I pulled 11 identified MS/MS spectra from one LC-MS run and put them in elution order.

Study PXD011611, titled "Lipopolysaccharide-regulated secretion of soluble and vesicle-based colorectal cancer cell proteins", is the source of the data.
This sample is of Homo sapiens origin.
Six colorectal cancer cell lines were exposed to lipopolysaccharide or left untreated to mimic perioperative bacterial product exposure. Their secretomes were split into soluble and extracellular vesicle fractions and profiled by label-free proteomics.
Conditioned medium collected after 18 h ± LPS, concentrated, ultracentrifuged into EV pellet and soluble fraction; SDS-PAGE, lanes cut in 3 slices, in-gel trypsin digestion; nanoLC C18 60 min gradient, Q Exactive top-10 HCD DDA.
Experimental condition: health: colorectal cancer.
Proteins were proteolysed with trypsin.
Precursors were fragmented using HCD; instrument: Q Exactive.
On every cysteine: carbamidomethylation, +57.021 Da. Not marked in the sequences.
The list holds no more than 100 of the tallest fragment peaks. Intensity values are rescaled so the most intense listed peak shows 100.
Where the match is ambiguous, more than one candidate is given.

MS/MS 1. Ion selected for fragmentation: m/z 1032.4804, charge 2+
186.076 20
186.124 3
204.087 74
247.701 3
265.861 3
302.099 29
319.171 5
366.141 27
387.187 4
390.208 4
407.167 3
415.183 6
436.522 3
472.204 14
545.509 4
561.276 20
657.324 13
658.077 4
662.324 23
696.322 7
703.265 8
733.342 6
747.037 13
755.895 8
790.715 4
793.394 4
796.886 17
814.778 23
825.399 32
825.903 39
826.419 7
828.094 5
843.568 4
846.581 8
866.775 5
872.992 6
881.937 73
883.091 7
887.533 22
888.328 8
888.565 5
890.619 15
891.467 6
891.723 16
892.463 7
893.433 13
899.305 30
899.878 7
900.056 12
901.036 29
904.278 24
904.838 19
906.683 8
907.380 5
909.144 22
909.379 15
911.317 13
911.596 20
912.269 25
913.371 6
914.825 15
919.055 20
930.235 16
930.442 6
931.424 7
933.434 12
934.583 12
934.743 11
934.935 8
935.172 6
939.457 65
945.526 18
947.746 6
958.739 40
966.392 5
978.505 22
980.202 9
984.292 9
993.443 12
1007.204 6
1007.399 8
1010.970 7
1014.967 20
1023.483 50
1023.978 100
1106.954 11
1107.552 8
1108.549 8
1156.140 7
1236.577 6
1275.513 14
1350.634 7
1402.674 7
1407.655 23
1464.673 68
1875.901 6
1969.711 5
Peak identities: 319.171: y3+, 390.208: y4+, 561.276: y6+, 662.324: y7+, 891.467: y9+, 978.505: y10+, 1107.552: y11+, 1236.577: y12+, 1350.634: y13+, 1407.655: y14+, 1464.673: y15+, 796.886: y16++, 825.399: y17++, 881.937: y18++, 939.457: y19++, 302.099: b3+, 415.183: b4+, 472.204: b5+, 657.324: b7+, 930.442: y19-H2O++, 696.322: b8-H2O+, 387.187: a4+, 1023.483: p-H2O++, 1023.978: p-NH3++, 825.903: y17++ 13C, 1108.549: y11+ 13C
Proposed sequence: ADDLGKGGNEESTKTGNAGSR (99%)
Backbone bonds with an ion: 15 of 20

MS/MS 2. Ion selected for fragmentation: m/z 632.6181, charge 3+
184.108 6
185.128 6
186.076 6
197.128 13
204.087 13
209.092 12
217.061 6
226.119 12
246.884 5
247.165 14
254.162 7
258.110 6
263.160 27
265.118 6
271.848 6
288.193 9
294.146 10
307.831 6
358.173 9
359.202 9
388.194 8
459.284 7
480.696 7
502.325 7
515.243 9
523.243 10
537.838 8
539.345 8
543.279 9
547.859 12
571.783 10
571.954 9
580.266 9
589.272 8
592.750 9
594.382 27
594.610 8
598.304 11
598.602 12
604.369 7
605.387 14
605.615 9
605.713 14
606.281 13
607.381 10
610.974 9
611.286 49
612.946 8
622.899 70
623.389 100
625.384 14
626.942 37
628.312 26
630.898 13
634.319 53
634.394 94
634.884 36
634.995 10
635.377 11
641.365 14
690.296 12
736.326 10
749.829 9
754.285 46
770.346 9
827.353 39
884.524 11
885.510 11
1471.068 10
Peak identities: 294.146: y2+, 754.285: y6+, 827.353: y13++, 358.173: b3+, 515.243: b8++, 571.783: b9++, 690.296: y6-CH4SO+, 226.119: b2-NH3+, 611.286: p-CH4SO+++, 626.942: p-NH3+++
Proposed sequence: NKDEKYNHIDESEM[Oxidation]K (90%)
Backbone bonds with an ion: 5 of 14

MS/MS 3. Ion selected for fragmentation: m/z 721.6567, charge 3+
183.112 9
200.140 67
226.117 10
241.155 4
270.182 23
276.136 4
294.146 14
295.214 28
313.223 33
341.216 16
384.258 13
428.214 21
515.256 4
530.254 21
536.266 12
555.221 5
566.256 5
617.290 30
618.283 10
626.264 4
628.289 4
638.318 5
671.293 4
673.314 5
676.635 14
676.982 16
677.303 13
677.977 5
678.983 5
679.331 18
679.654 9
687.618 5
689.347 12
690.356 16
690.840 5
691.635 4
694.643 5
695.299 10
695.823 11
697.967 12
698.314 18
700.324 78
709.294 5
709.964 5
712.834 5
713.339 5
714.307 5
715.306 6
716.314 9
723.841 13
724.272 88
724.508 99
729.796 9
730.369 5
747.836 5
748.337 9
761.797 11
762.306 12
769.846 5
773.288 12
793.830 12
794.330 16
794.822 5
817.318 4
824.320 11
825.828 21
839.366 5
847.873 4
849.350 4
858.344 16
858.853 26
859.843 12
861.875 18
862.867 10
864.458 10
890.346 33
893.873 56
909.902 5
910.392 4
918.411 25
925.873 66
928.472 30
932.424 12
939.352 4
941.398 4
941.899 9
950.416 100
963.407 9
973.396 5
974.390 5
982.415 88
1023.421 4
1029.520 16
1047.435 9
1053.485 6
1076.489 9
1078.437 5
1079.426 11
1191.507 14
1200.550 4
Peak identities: 294.146: y2+, 555.221: y4+, 626.264: y5+, 773.288: y6+, 761.797: y12++, 825.828: y13++, 890.346: y14++, 925.873: y15++, 982.415: y16++, 200.140: b2+, 313.223: b3+, 384.258: b4+, 638.318: b11++, 695.823: b12++, 276.136: y2-H2O+, 709.294: y6-CH4SO+, 824.320: y7-CH4SO+, 939.352: y8-CH4SO+, 729.796: y12-CH4SO++, 793.830: y13-CH4SO++, 817.318: y13-NH3++, 858.344: y14-CH4SO++, 893.873: y15-CH4SO++, 973.396: y16-H2O++, 183.112: b2-NH3+, 295.214: b3-H2O+, 700.324: p-CH4SO+++, 794.330: y13-CH4SO++ 13C, 858.853: y14-CH4SO++ 13C
Proposed sequence: AKLAEQAERYDDM[Oxidation]ATCM[Oxidation]K (99%)
Backbone bonds with an ion: 10 of 17

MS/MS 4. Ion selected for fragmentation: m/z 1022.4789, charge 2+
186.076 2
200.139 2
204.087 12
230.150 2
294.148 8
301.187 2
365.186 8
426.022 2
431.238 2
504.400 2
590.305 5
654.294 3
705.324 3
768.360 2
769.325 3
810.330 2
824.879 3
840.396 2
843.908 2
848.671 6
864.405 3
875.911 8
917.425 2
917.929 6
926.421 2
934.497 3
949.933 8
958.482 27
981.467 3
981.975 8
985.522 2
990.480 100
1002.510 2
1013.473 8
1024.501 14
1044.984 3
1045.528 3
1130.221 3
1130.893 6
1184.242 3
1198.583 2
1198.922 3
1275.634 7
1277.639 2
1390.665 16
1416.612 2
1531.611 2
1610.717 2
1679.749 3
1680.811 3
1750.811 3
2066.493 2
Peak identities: 294.148: y2+, 365.186: y3+, 654.294: y6+, 769.325: y7+, 200.139: b2+, 1275.634: b11+, 1390.665: b12+, 840.396: b15++, 1750.811: b16+, 875.911: b16++, 230.150: y2-CH4SO+, 301.187: y3-CH4SO+, 705.324: y7-CH4SO+, 990.480: p-CH4SO++, 1013.473: p-H2O++
Proposed sequence: AKLAEQAERYDDM[Oxidation]AAAM[Oxidation]K (90%)
Backbone bonds with an ion: 5 of 17

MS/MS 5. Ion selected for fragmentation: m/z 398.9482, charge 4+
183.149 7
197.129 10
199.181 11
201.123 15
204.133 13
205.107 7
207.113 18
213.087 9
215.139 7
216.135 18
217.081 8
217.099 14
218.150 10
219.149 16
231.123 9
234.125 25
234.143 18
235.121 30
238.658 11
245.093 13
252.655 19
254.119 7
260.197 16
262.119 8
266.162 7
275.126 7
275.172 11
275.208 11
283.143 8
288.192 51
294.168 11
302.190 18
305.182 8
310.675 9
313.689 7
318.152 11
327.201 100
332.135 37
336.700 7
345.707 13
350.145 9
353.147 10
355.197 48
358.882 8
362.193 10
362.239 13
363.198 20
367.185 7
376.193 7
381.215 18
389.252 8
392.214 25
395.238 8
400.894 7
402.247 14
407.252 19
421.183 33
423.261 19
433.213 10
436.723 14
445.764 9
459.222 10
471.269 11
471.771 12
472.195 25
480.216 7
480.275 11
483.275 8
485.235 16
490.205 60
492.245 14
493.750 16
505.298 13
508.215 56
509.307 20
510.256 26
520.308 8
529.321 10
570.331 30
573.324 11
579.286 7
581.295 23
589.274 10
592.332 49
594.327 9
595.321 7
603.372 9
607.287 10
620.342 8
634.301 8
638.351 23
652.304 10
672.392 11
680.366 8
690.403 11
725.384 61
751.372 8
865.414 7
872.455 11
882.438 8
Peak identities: 275.208: y2+, 362.239: y3+, 509.307: y4+, 638.351: y5+, 725.384: y6+, 363.198: y6++, 872.455: y7+, 493.750: y8++, 235.121: b2+, 350.145: b3+, 421.183: b4+, 508.215: b5+, 607.287: b6+, 620.342: y5-H2O+, 310.675: y5-H2O++, 485.235: y8-NH3++, 332.135: b3-H2O+, 490.205: b5-H2O+, 589.274: b6-H2O+, 579.286: a6+, 492.245: internal-EFSK
Proposed sequence: HPDASVNFSEFSKK (99%)
Backbone bonds with an ion: 11 of 13

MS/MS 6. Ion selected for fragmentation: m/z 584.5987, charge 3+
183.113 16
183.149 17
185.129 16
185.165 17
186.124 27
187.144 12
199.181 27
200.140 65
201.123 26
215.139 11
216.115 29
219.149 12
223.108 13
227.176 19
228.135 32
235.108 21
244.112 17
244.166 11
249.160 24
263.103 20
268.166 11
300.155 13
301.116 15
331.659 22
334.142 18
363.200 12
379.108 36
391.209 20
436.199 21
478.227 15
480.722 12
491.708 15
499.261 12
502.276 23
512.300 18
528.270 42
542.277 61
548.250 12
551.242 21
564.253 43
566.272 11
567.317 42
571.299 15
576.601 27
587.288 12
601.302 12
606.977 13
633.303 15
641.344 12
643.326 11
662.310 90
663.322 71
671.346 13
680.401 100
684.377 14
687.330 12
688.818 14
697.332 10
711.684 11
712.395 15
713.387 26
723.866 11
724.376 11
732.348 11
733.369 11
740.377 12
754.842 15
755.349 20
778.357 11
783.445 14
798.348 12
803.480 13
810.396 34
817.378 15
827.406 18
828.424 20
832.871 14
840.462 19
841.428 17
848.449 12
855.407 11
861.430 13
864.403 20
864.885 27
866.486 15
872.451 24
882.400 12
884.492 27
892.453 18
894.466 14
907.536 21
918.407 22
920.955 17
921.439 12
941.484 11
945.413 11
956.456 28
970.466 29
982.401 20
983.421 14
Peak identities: 778.357: y6+, 982.401: y8+, 491.708: y8++, 548.250: y9++, 633.303: y11++, 697.332: y12++, 754.842: y13++, 244.112: b2+, 827.406: b8+, 601.302: y5-NH3+, 918.407: y8-CH4SO+, 688.818: y12-NH3++, 216.115: a2+, 755.349: y13++ 13C
Proposed sequence: GWDQGLLGM[Oxidation]CEGEKR (90%)
Backbone bonds with an ion: 7 of 14

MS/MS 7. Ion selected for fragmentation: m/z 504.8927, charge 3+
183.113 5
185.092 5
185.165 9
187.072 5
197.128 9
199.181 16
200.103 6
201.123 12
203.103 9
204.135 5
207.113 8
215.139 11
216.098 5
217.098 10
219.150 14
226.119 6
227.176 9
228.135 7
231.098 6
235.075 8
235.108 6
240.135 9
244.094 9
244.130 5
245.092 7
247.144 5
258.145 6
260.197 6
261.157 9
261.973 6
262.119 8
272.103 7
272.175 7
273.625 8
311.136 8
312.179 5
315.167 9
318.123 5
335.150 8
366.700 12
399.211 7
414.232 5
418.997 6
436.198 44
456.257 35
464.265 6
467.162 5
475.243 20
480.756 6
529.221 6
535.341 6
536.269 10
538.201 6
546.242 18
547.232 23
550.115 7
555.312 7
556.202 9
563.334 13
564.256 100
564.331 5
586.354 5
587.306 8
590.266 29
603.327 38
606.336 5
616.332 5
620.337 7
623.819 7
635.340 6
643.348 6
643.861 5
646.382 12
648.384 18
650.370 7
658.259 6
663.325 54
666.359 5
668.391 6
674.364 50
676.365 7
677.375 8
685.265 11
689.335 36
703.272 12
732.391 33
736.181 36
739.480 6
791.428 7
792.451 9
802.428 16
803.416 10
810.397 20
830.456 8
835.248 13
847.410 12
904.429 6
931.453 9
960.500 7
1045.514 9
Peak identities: 335.150: y2+, 436.198: y3+, 564.256: y4+, 663.325: y5+, 810.397: y6+, 235.075: b2+, 556.202: b5+, 703.272: b6+, 318.123: y2-NH3+, 546.242: y4-H2O+, 547.232: y4-NH3+, 273.625: y4-H2O++, 467.162: b4-H2O+, 538.201: b5-H2O+, 685.265: b6-H2O+
Proposed sequence: M[Oxidation]SSYAFFVQTCR (99%)
Backbone bonds with an ion: 7 of 11

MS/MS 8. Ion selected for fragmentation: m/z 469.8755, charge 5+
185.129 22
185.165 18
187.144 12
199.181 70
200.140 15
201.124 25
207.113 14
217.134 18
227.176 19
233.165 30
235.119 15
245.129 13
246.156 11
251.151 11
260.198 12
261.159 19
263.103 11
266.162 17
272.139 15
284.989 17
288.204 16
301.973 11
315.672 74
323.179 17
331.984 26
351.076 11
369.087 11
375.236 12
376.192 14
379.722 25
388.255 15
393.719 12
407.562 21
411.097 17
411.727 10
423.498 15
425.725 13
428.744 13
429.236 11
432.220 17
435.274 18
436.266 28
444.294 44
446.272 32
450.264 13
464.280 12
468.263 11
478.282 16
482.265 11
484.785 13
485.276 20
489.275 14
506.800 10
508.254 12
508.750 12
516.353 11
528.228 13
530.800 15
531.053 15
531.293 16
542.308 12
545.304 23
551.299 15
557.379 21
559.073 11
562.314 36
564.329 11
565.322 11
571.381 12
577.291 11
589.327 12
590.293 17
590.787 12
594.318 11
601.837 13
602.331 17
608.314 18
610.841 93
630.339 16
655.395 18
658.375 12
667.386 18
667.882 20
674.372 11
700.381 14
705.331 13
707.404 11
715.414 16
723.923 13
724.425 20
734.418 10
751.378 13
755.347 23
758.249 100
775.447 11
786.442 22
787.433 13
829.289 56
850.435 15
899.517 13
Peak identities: 260.198: y2+, 388.255: y4+, 516.353: y5+, 562.314: y10++, 610.841: y11++, 407.562: y11+++, 667.386: y12++, 723.923: y13++, 564.329: y15+++, 227.176: b2+, 655.395: b5+, 899.517: b7+, 450.264: b7++, 506.800: b8++, 484.785: y9-H2O++, 485.276: y9-NH3++, 601.837: y11-H2O++, 602.331: y11-NH3++, 658.375: y12-H2O++, 715.414: y13-NH3++, 199.181: a2+, 542.308: internal-LHKY, 705.331: internal-PHQQVD, 667.882: y12++ 13C, 724.425: y13++ 13C
Proposed sequence: LLHKYPFILPHQQVDKGAIK (90%)
Backbone bonds with an ion: 9 of 19

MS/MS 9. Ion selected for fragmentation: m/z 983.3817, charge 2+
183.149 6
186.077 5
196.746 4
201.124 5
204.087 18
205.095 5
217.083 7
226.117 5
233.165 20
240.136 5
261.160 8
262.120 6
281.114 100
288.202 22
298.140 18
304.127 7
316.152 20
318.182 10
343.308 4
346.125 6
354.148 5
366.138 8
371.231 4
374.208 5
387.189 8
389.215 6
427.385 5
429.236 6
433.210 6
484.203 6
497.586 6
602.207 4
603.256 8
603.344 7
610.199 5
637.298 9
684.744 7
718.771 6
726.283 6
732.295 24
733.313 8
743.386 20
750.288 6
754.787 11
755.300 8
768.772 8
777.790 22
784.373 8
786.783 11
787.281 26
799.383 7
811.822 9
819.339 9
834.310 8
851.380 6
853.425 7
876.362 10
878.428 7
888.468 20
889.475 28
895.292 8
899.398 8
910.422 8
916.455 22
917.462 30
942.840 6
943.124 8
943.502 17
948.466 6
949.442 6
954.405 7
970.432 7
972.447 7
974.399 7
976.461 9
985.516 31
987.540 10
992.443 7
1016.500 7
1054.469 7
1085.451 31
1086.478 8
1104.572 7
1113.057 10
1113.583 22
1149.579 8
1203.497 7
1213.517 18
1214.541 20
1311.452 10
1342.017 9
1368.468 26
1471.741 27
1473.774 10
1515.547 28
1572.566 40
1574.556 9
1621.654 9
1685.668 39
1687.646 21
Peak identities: 281.114: y2+, 387.189: b3+, 603.256: b5+, 732.295: b6+, 819.339: b7+, 1311.452: b11+, 1368.468: b12+, 684.744: b12++, 1515.547: b13+, 1572.566: b14+, 786.783: b14++, 1685.668: b15+, 433.210: y4-H2O+, 637.298: y6-H2O+, 240.136: b2-H2O+, 777.790: b14-H2O++, 1621.654: b15-CH4SO+, 834.310: b15-H2O++, 262.120: internal-GFG, 318.182: internal-FGL, 346.125: internal-EES
Proposed sequence: KEESEESDDDM[Oxidation]GFGLFD (99%)
Backbone bonds with an ion: 9 of 16

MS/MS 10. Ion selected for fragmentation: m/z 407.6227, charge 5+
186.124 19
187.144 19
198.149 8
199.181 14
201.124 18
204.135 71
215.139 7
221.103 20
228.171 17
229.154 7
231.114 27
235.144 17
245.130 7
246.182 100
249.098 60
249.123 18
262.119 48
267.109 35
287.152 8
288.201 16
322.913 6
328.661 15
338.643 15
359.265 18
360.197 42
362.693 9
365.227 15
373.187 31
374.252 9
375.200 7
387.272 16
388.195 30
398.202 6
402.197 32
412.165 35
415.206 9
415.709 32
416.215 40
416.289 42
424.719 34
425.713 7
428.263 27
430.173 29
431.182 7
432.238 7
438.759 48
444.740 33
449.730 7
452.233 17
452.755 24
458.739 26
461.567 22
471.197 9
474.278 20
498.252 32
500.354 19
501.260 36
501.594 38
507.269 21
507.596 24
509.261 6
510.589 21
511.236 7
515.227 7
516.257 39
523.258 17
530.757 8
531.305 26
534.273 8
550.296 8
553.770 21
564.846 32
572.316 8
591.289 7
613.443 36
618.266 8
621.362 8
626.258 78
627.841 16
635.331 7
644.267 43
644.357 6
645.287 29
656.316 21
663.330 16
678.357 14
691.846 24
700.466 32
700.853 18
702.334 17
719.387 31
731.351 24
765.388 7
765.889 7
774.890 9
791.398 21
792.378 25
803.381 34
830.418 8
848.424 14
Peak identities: 246.182: y2+, 359.265: y3+, 416.289: y4+, 267.109: b2+, 430.173: b3+, 644.267: b5+, 700.853: b11++, 228.171: y2-H2O+, 229.154: y2-NH3+, 249.098: b2-H2O+, 412.165: b3-H2O+, 511.236: b4-H2O+, 626.258: b5-H2O+, 691.846: b11-H2O++, 765.388: b12-H2O++, 515.227: internal-HYVD, 516.257: internal-DRPF, 765.889: b12-H2O++ 13C
Proposed sequence: EHYVDLKDRPFFAGLVK (90%)
Backbone bonds with an ion: 7 of 16

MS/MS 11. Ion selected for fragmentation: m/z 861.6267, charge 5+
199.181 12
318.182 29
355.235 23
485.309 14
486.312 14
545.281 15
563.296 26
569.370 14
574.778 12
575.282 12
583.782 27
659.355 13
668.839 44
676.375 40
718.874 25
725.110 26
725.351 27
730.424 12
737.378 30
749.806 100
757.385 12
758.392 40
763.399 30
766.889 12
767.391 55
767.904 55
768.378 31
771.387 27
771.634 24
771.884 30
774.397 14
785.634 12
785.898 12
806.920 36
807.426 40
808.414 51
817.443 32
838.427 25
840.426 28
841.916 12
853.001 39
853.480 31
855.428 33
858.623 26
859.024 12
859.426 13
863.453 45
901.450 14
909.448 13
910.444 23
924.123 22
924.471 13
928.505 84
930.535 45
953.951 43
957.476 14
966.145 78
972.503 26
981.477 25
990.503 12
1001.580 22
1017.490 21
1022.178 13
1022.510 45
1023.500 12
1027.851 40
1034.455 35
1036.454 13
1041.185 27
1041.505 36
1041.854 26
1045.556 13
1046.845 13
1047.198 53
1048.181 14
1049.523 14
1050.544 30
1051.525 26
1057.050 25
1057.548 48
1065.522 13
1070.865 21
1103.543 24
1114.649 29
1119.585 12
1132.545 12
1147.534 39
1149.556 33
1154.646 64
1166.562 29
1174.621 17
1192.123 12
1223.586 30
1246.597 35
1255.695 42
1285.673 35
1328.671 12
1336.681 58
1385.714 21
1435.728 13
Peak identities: 758.392: y13++, 1192.123: y20++, 1435.728: y25++, 957.476: y25+++, 1027.851: y27+++, 1046.845: y28+++, 563.296: b6+, 676.375: b7+, 763.399: b8+, 910.444: b9+, 981.477: b10+, 1166.562: b12+, 583.782: b12++, 1223.586: b13+, 768.378: b16++, 545.281: b6-H2O+, 1149.556: b12-NH3+, 574.778: b12-H2O++, 575.282: b12-NH3++
Proposed sequence: HTGPGILSM[Oxidation]ANAGPNTNGSQFFICTAKTEWLDGKHVVFGK (90%)
Backbone bonds with an ion: 11 of 39